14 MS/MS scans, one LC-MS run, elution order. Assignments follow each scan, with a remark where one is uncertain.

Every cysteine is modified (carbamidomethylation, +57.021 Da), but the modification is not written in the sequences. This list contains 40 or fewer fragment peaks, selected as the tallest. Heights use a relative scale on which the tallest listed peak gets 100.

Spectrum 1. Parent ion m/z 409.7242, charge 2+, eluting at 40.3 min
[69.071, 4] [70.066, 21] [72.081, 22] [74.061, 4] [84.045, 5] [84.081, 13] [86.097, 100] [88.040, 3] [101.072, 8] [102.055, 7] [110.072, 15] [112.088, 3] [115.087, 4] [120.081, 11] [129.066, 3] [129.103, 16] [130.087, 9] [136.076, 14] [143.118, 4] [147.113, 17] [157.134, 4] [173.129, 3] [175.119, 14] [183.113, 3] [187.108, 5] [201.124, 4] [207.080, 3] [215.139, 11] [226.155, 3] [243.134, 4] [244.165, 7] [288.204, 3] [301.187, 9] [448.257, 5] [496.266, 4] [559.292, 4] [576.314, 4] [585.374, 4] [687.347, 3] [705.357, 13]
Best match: IEQFGPK
Probability: 0.99
PTMs: none; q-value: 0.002; Observed mass: 817.434 Da; Residues the ladder does not order: none
Labelled peaks:
P immonium 70.066
E-H2O immonium 84.045
K-NH3 immonium 84.081
L/I immonium 86.097
Q immonium 101.072
E immonium 102.055
F immonium 120.081
y1-H2O 129.103
y1-NH3 130.087
y1 147.113
a2 215.139
y2-H2O 226.155
b2 243.134
y2 244.165
y3 301.187
y4 448.257
y5-NH3 559.292
y5 576.314
y6-H2O 687.347
y6 705.357

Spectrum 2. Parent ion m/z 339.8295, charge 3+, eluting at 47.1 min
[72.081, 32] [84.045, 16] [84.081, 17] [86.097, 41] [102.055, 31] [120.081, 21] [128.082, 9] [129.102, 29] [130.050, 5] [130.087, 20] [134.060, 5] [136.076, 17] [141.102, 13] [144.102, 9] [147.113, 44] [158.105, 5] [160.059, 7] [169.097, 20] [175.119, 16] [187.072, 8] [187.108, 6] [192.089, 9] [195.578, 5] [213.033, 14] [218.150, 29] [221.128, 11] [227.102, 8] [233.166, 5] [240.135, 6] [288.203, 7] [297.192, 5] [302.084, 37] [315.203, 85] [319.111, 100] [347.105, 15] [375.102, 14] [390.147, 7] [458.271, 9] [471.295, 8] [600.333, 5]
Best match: EETDEPVAK
Probability: 0.55
Runners-up: EETDEVPAK [0.35]
The peaks leave doubt about the order of one residue pair.
Observed mass: 1016.467 Da
Labelled peaks under the best match:
V immonium 72.081
E-H2O immonium 84.045
K-NH3 immonium 84.081
a1 102.055
y1-H2O 129.102
y1-NH3 130.087
y1 147.113
y2 218.150

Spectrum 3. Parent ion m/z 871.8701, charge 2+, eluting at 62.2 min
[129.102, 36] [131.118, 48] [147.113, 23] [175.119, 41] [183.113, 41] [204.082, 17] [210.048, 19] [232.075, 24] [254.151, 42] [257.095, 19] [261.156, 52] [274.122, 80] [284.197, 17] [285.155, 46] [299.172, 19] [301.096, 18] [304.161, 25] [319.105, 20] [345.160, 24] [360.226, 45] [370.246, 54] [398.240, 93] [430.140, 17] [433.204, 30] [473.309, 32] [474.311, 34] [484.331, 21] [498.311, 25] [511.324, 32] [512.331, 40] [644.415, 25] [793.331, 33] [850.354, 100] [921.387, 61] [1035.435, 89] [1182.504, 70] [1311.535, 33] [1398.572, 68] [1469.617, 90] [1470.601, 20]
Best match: ICASEFNAGGSTDEER
Probability: 0.99
PTMs: only the fixed ones; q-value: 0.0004; Observed mass: 1741.726 Da; Residues the ladder does not order: I1-C2, G10-D13
Labelled peaks:
y1 175.119
internal CA-CO 204.082
internal CA 232.075
b2 274.122
internal CAS-H2O 301.096
y2 304.161
internal CAS 319.105
b3 345.160
y3 433.204
y7 793.331
y8 850.354
y9 921.387
y10 1035.435
y11 1182.504
y12 1311.535
y13 1398.572
y14 1469.617

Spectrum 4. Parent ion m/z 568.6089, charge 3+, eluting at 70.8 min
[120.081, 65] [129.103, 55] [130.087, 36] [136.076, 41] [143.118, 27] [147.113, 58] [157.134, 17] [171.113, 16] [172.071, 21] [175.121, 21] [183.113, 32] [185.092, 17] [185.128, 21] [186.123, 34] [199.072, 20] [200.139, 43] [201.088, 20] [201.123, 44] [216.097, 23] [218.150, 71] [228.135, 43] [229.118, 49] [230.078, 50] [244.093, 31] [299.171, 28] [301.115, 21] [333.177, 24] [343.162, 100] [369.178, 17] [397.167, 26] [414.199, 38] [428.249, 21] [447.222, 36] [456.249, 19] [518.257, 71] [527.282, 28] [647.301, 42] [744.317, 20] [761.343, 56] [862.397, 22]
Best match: LDNLAVDTTNEANDAK
Probability: 0.99
PTMs: none; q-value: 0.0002; Observed mass: 1702.805 Da; Residues the ladder does not order: L1-D2, V6-T8
Labelled peaks:
y1-H2O 129.103
y1-NH3 130.087
internal AV-CO 143.118
y1 147.113
internal LA-CO 157.134
internal AV 171.113
internal LA 185.128
y2-H2O 200.139
internal EA 201.088
a2 201.123
internal TN 216.097
y2 218.150
internal NL 228.135
b2 229.118
internal DN 230.078
internal NE 244.093
internal NLA 299.171
internal AND 301.115
y3 333.177
b3 343.162
internal DNLA 414.199
a4 428.249
y4 447.222
b4 456.249
y5 518.257
b5 527.282
y6 647.301
y7-NH3 744.317
y7 761.343
y8 862.397

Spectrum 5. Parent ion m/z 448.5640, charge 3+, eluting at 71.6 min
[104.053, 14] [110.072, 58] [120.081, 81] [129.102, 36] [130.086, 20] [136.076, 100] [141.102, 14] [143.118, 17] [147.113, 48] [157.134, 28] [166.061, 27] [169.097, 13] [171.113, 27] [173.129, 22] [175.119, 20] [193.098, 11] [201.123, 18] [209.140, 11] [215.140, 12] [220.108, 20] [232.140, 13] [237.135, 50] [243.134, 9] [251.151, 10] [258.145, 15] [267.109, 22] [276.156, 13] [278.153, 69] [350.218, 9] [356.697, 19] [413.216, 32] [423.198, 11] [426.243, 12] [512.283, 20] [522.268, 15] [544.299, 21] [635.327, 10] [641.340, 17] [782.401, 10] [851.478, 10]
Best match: VHLGDFYVHEK
Probability: 0.99
PTMs: none; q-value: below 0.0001; Observed mass: 1342.670 Da; Residues the ladder does not order: V1-H2, G4-D5, F6-Y7
Labelled peaks:
H immonium 110.072
F immonium 120.081
y1-H2O 129.102
y1-NH3 130.086
Y immonium 136.076
internal LG-CO 143.118
y1 147.113
internal LG 171.113
a2 209.140
b2 237.135
internal HL 251.151
y2-H2O 258.145
internal HE 267.109
y2 276.156
b3 350.218
y3 413.216
internal HLGD 423.198
y4 512.283
b5 522.268

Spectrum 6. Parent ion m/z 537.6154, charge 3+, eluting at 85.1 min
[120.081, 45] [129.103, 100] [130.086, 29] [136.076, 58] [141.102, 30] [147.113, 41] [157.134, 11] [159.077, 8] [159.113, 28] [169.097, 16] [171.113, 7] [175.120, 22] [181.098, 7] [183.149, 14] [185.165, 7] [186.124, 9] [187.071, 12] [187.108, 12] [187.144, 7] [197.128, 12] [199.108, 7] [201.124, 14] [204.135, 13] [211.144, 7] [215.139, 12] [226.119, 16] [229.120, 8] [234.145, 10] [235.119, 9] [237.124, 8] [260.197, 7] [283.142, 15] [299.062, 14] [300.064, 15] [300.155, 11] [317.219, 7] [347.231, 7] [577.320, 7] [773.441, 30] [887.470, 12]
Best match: KLEVFNTSDTLESK
Probability: 0.60
Observed mass: 1609.824 Da
Labelled peaks:
F immonium 120.081
y1-H2O 129.103
y1-NH3 130.086
y1 147.113
y2 234.145
y5 577.320

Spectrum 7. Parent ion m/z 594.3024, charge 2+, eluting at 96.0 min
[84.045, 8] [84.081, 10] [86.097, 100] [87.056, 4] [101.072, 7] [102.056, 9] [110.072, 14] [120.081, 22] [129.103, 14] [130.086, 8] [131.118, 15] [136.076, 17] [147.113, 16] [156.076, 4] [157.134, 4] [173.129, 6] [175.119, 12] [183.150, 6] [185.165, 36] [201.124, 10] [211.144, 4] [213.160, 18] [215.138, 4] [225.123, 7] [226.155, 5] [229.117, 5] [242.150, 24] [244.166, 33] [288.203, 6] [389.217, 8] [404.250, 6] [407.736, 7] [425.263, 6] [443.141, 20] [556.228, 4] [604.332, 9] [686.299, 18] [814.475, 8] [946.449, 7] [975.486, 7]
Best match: IQFLPDDDPK
Probability: 0.99
PTMs: none; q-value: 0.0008; Observed mass: 1186.590 Da; Residues the ladder does not order: I1-Q2, P5-D8
Labelled peaks:
Q-NH3 immonium 84.045
K-NH3 immonium 84.081
L/I immonium 86.097
Q immonium 101.072
F immonium 120.081
y1-H2O 129.103
y1-NH3 130.086
y1 147.113
internal LP-CO 183.150
internal LP 211.144
b2-NH3 225.123
y2-H2O 226.155
b2 242.150
y2 244.166
b3 389.217
internal PDDD 443.141
y6 686.299
y8 946.449

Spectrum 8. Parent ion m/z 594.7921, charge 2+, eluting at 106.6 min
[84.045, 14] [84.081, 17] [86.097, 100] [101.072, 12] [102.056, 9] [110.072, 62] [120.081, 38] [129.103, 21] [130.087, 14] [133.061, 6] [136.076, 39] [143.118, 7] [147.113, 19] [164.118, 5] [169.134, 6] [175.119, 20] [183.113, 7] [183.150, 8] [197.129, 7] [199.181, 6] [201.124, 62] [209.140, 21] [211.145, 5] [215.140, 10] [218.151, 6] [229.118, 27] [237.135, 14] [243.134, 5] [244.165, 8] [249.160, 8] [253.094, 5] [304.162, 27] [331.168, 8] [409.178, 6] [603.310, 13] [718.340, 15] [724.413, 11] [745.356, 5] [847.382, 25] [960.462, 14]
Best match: DIIEDAIDER
Probability: 0.99
PTMs: none; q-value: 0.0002; Observed mass: 1187.570 Da; Residues the ladder does not order: D1-I2, A6-D8
Labelled peaks:
E-H2O immonium 84.045
L/I immonium 86.097
E immonium 102.056
y1 175.119
a2 201.124
internal IE-CO 215.140
b2 229.118
internal IE 243.134
y2 304.162
y5 603.310
y6 718.340
y7 847.382
y8 960.462

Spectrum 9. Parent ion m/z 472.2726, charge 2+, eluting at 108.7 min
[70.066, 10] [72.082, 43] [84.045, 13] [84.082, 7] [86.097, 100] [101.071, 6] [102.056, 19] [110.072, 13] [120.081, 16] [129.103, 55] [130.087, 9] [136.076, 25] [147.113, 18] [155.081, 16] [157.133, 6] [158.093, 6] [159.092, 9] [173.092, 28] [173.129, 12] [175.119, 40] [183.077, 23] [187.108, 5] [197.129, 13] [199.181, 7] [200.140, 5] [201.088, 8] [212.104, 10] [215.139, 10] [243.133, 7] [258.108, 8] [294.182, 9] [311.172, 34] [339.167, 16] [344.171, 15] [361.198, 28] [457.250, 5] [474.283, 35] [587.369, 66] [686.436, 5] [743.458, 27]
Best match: EAGVLLWR
Probability: 0.99
PTMs: none; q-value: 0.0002; Observed mass: 942.531 Da; Residues the ladder does not order: E1-A2
Labelled peaks:
V immonium 72.082
E-H2O immonium 84.045
L/I immonium 86.097
a1 102.056
y1-NH3 158.093
W immonium 159.092
a2 173.092
y1 175.119
b2-H2O 183.077
b2 201.088
b3 258.108
b4-H2O 339.167
y2-NH3 344.171
y2 361.198
y3-NH3 457.250
y3 474.283
y4 587.369
y5 686.436
y6 743.458

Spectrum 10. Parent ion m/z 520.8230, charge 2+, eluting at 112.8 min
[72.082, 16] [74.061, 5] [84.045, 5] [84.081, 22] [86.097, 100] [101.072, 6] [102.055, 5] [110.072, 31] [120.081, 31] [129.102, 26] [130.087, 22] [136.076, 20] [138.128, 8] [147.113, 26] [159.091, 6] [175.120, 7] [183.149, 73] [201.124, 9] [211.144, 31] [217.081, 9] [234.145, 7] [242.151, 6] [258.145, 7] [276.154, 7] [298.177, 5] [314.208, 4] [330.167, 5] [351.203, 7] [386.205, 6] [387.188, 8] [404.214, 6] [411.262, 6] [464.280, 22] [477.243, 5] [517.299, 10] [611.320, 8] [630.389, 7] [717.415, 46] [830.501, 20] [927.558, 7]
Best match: LPISLLQEK
Probability: 0.99
PTMs: none; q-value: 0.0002; Observed mass: 1039.631 Da; Residues the ladder does not order: none
Labelled peaks:
E-H2O immonium 84.045
K-NH3 immonium 84.081
L/I immonium 86.097
Q immonium 101.072
E immonium 102.055
y1-H2O 129.102
y1-NH3 130.087
y1 147.113
a2 183.149
internal IS 201.124
b2 211.144
internal LQ 242.151
y2-H2O 258.145
y2 276.154
internal PIS 298.177
internal ISL 314.208
y3-H2O 386.205
y3-NH3 387.188
y3 404.214
b4 411.262
y8^2 464.280
y4 517.299
y5 630.389
y6 717.415
y7 830.501
y8 927.558

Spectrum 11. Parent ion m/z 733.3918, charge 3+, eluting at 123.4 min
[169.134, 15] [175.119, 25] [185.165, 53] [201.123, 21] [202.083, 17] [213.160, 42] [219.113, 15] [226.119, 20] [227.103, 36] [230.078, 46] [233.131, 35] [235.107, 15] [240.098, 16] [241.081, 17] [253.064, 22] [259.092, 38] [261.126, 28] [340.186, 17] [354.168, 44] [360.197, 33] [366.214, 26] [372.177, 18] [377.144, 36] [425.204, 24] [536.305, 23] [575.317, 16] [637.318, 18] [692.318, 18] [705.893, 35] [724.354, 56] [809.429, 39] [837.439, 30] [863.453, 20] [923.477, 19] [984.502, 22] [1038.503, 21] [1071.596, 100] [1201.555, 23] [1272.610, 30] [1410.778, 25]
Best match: VLM(+15.99)IGEEPELPYNRPPLSK
Probability: 0.90
PTMs: oxidation on M3; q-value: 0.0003; Observed mass: 2197.154 Da; Residues the ladder does not order: V1-L2, G5-E7, P8-L10, P11-K19
Labelled peaks:
a2 185.165
b2 213.160
internal PEL 340.186
b3 360.197
y9^2 536.305
y12^2 705.893
y15^2 863.453
y17-H2O^2 984.502
y9 1071.596
y12 1410.778

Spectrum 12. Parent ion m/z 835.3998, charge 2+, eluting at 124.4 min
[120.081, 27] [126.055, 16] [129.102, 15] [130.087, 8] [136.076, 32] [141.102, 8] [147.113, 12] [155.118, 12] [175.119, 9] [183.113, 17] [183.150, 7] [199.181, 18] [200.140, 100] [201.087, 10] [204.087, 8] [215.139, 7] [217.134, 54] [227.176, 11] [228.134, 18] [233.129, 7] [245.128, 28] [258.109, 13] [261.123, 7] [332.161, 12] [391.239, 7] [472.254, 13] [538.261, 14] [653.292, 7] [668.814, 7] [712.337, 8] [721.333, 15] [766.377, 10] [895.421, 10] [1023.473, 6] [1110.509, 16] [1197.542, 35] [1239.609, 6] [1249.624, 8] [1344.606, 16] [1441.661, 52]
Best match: AEGYPWVNIYNSEK
Probability: 0.85
PTMs: none; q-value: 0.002; Observed mass: 1668.785 Da; Residues the ladder does not order: A1-E2, P5-E13
Labelled peaks:
y1-H2O 129.102
y1-NH3 130.087
Y immonium 136.076
y1 147.113
b2 201.087
b3 258.109
y10 1249.624

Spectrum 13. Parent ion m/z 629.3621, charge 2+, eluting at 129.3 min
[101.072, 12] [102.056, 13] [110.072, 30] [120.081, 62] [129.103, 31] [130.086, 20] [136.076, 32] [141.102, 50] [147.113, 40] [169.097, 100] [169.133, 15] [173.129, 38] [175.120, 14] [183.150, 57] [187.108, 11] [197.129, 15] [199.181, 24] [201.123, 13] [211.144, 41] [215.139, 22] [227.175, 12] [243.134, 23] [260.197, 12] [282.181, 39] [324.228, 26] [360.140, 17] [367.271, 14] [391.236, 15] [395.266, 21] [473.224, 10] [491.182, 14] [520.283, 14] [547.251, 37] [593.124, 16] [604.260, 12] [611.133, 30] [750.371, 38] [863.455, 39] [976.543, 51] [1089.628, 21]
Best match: APILITEEMIK
Probability: 0.99
PTMs: none; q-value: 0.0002; Observed mass: 1256.710 Da; Residues the ladder does not order: A1-P2, T6-E7
Labelled peaks:
E immonium 102.056
y1-H2O 129.103
y1-NH3 130.086
a2 141.102
y1 147.113
b2 169.097
internal PI-CO 183.150
internal IT-H2O 197.129
internal IL-CO 199.181
internal PI 211.144
internal IT 215.139
internal IL 227.175
y2 260.197
b3 282.181
internal PIL 324.228
internal TEE 360.140
a4 367.271
y3 391.236
b4 395.266
internal ITEE 473.224
internal TEEM 491.182
y4 520.283
y6 750.371
y7 863.455
y8 976.543
y9 1089.628

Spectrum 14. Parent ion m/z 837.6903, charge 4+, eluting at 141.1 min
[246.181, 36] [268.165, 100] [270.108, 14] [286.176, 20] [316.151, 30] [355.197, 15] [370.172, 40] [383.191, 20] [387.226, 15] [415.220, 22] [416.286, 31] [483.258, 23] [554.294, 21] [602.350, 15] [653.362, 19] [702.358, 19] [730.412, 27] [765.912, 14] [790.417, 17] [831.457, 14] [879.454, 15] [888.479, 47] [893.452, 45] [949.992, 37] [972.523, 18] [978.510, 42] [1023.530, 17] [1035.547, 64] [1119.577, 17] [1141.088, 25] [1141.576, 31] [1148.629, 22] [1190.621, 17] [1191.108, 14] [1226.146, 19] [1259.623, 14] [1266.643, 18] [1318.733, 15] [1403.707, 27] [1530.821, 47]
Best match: VSVEPGSQIAVHSIEFHPDGLIFGTGAADAVVK
Probability: 0.90
PTMs: none; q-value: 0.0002; Observed mass: 3346.732 Da; Residues the ladder does not order: V1-V3, P5-I9, H12-H17, P18-D19, G20-L21, G26-A27, A28-D29, A30-V31, V32-K33
Labelled peaks:
y2 246.181
b3-H2O 268.165
internal PDG 270.108
b3 286.176
internal SVE 316.151
internal PGSQ 370.172
internal VEPG 383.191
a4 387.226
b4 415.220
y4 416.286
internal PGSQI 483.258
internal PGSQIA 554.294
y6 602.350
y8 730.412
y16^2 765.912
y9 831.457
b9-H2O 879.454
y10 888.479
y29^3 978.510
y11 1035.547
y22^2 1141.088
y12 1148.629
y23^2 1190.621
y24^2 1226.146
y14 1318.733
y16 1530.821

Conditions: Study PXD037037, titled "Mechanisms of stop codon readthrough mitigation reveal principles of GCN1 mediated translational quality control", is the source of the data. The study covers Caenorhabditis elegans and Homo sapiens. The protease here was trypsin. Which instrument and fragmentation? Q Exactive HF and HCD.